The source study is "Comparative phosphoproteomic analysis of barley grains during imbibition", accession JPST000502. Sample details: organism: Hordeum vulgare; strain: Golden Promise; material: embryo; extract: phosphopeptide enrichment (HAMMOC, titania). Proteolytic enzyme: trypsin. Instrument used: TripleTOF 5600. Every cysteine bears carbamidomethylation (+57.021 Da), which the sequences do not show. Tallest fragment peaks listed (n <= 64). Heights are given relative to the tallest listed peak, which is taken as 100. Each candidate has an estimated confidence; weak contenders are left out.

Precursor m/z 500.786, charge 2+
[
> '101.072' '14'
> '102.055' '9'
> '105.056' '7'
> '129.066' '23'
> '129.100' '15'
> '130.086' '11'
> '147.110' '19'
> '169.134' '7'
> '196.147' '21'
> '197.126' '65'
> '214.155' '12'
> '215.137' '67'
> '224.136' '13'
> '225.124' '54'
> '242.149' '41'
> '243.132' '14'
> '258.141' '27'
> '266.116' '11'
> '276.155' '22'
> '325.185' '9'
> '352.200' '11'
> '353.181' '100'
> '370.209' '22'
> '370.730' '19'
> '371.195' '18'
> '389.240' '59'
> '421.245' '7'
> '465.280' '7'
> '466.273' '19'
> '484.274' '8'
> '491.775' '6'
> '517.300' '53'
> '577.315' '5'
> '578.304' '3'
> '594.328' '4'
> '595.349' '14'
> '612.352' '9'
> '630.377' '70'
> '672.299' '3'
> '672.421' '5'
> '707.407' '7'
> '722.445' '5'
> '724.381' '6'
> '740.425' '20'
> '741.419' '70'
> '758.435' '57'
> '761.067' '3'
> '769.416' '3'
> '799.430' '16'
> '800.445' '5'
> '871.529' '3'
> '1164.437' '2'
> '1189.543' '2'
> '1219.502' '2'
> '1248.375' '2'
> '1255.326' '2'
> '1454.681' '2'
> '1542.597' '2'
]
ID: EIQLQLEK (99%)
PTMs: none | Elemental formula: C44H77N11O15 | Share of listed intensity explained: 74% | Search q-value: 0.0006 | Order not shown by the fragments: none
Explained peaks:
b3-H2O: 353.181
y5: 630.377
y6-NH3: 741.419
a2: 215.137
y3: 389.240
y6: 758.435
b2-H2O: 225.124
y4: 517.300
int IQ: 242.149
y2-H2O: 258.141
y2: 276.155
int QLQ: 370.209
y6-H2O: 740.425
b4-H2O: 466.273
y1: 147.110
b3: 371.195
y1-H2O: 129.100
imm. Q: 101.072
b2: 243.132
int IQ-CO: 214.155
y1-NH3: 130.086
a1: 102.055
b4: 484.274
b6-H2O: 707.407
prec-H2O^2: 491.775
b5-H2O: 594.328
y7: 871.529